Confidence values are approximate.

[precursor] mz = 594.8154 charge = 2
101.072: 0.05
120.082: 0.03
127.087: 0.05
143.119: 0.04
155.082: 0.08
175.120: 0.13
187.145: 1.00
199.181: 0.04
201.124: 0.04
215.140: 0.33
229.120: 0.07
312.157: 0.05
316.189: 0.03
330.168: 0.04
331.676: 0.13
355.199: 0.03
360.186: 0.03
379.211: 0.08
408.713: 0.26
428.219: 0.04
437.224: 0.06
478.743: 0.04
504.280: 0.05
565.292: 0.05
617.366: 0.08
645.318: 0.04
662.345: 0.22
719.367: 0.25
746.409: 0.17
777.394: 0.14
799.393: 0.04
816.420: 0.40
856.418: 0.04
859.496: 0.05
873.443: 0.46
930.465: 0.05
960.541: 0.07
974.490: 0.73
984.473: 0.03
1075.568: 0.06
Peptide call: TLTGPGPWGFR, high, 99%
Modifications: none; Error: +6.3 ppm; Intensity explained: 81%; Bond coverage: 8 of 10; Taxon: Homo sapiens; Neutral mass: 1187.616 Da; Order not shown by the fragments: T1-L2, G9-F10
Assigned peaks: 175.120 is y1; 379.211 is y3; 565.292 is y4; 662.345 is y5; 331.676 is y5^2; 719.367 is y6; 360.186 is y6^2; 816.420 is y7; 408.713 is y7^2; 873.443 is y8; 437.224 is y8^2; 974.490 is y9; 215.140 is b2; 316.189 is b3; 645.318 is y5-17; 799.393 is y7-17; 856.418 is y8-17; 478.743 is y9-18^2; 355.199 is b4-18; 187.145 is a2; 127.087 is GP-28 internal; 155.082 is GP internal; 120.082 is imm(F)

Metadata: The sample under study is from Homo sapiens. Recorded for this sample: clinical group: histologically normal; time: adult; material: heart; extract: basic reversed-phase peptide fractionation; method: basic reversed-phase fractionation, LTQ Orbitrap Velos; fraction: 17. Fragmentation method: HCD.